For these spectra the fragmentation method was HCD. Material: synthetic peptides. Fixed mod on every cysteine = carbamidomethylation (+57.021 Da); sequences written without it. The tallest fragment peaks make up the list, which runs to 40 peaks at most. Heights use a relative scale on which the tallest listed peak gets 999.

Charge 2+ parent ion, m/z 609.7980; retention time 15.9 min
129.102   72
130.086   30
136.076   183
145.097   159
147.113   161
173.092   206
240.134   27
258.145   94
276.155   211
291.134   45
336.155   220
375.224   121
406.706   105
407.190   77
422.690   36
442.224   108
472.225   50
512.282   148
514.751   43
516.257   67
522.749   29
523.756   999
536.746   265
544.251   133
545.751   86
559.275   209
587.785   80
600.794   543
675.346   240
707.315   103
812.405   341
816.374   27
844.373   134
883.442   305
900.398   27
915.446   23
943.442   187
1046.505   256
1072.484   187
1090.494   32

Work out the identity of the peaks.
  147.113 y1
  276.155 y2
  375.224 y3
  512.282 y4
  675.346 y5
  812.405 y6
  406.706 y6++
  883.442 y7
  442.224 y7++
  1046.505 y8
  523.756 y8++
  559.275 y9++
  173.092 b2
  336.155 b3
  407.190 b4
  544.251 b5
  707.315 b6
  844.373 b7
  422.690 b7++
  943.442 b8
  472.225 b8++
  1072.484 b9
  536.746 b9++
  129.102 y1-H2O
  130.086 y1-NH3
  258.145 y2-H2O
  514.751 y8-H2O++
  145.097 a2
  516.257 a5
  816.374 a7
  915.446 a8
  600.794 p-H2O++
  136.076 Imm-Y

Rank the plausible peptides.
TAYAHYHVEK (confidence 99%)